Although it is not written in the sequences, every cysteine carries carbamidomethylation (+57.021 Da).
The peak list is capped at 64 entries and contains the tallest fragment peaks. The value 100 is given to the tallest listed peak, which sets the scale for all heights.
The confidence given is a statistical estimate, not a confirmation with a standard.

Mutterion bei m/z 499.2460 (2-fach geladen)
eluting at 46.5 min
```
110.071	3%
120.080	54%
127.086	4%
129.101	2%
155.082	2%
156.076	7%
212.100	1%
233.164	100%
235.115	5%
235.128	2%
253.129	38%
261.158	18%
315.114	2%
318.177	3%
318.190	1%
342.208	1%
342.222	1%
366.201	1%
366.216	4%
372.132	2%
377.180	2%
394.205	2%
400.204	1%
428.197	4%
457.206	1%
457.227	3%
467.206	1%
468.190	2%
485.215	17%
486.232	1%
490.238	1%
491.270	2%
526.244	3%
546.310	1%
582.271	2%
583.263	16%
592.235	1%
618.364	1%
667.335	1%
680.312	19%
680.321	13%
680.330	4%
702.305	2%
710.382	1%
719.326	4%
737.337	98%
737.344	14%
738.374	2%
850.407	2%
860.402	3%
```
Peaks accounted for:
156.076	y1
253.129	y2
366.216	y3
526.244	y4
583.263	y5
680.321	y6
737.337	y7
850.407	y8
261.158	b2
318.177	b3
233.164	a2
490.238	parent-H2O 2+
127.086	internal-GP-CO
155.082	internal-GP
212.100	internal-GPG
372.132	internal-GPGC
428.197	internal-PGCL
110.071	imm(H)
120.080	imm(F)
Interpretation: FIGPGCLPH (confidence 0.99)
Calculated mass: 996.4851 Da; Precursor error: -7.7 ppm; Explained intensity: 78%; Bond coverage: 8 of 8; Precursor neutral mass: 996.477 Da; Cleavage: one end was not made by the enzyme

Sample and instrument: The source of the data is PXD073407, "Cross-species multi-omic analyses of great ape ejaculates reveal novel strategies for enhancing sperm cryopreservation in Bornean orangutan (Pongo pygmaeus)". Species listed for the study: Pan troglodytes and Pongo pygmaeus. Sample details: material: sperm cells. Digestion was done with trypsin. Instrument = Orbitrap Fusion.